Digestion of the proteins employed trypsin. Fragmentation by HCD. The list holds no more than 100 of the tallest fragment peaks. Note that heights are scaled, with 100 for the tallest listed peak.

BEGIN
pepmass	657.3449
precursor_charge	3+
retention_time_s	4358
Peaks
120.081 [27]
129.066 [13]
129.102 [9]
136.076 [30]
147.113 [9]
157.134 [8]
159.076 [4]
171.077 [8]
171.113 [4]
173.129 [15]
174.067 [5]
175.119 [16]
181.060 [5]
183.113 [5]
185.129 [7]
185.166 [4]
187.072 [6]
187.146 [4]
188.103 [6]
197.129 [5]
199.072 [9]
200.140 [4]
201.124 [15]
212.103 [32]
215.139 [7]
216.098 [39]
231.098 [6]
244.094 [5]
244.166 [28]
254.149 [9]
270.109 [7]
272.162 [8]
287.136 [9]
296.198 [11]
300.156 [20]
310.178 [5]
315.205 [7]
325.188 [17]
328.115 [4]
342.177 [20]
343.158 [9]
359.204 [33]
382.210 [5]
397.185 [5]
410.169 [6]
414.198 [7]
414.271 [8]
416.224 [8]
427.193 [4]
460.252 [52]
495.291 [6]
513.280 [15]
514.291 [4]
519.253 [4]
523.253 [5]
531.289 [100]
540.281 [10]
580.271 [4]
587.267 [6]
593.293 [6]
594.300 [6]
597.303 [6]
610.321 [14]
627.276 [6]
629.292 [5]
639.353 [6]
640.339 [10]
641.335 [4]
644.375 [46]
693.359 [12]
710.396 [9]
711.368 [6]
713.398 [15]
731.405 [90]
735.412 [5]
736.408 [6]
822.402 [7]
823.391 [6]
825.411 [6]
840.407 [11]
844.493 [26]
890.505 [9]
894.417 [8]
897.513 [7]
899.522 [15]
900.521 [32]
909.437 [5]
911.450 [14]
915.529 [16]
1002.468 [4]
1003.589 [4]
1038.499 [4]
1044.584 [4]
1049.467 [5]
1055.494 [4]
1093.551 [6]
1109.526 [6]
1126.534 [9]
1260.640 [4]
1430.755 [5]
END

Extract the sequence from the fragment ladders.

Since the precursor at m/z 657.3449 has charge 3+, its neutral mass is 1969.013 Da.

y ions in order from the C-terminus, measured from water plus a proton (19.018):
y1 175.119: +156.101 = R
y3 359.204: +184.085 = a mass that would fit P + S
y4 460.252: +101.048 = T
y5 531.289: +71.037 = A
y6 644.375: +113.086 = L/I
y7 731.405: +87.030 = S
y8 844.493: +113.088 = L/I
y9 915.529: +71.036 = A
y10 1044.584: +129.055 = E
y12 1260.640: +216.056 = a mass that would fit D + T, or E + S
y14 1430.755: +170.115 = a mass that would fit A + V, or G + L/I
Interval from the last y ion to the full peptide (MH+): 539.27 = an unread stretch

b ladder as read from the N-terminus, with a proton (1.007) as the base:
b2 216.098: +215.091 = a mass that would fit N + T, or Q + S
b4 427.193: +211.095 = a mass that would fit N + P
b5 540.281: +113.088 = L/I
b6 597.303: +57.022 = G
b7 710.396: +113.093 = L/I
b8 825.411: +115.015 = D
b10 1055.494: +230.083 = a mass that would fit E + T
b11 1126.534: +71.040 = A

From b 825.411, y 1044.584 and the neutral mass: 101.03 = T

Result: [gap 215.091][gap 211.095]LGLDTEALSLAT[gap 184.085]R, incomplete where a mass is shown. I and L are not distinguished.

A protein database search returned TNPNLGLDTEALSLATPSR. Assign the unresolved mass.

215.091 Da is TN, whose residues add up to 215.091.
211.095 Da is PN, whose residues add up to 211.096.
184.085 Da is PS, whose residues add up to 184.085.
Whole peptide: calculated 1969.012 Da, measured 1969.013.

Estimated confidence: high
Fragment matches: 157.134 is internal AL-CO | 171.113 is internal LG | 173.129 is internal LS-CO | 175.119 is y1 | 183.113 is internal LS-H2O | 185.129 is internal AL | 188.103 is a2 | 199.072 is b2-NH3 | 201.124 is internal LS | 212.103 is internal NP | 216.098 is b2 | 231.098 is internal TE | 254.149 is internal ALS-H2O | 272.162 is internal ALS | 325.188 is internal PNL | 342.177 is y3-NH3 | 359.204 is y3 | 382.210 is internal PNLG | 410.169 is b4-NH3 | 427.193 is b4 | 460.252 is y4 | 495.291 is internal PNLGL | 513.280 is y5-H2O | 523.253 is b5-NH3 | 531.289 is y5 | 540.281 is b5 | 580.271 is b6-NH3 | 597.303 is b6 | 610.321 is internal PNLGLD | 644.375 is y6 | 693.359 is b7-NH3 | 710.396 is b7 | 713.398 is y7-H2O | 731.405 is y7 | 825.411 is b8 | 844.493 is y8 | 897.513 is y9-H2O | 909.437 is b9-NH3 | 915.529 is y9 | 1044.584 is y10 | 1055.494 is b10 | 1109.526 is b11-NH3 | 1126.534 is b11 | 1260.640 is y12 | 1430.755 is y14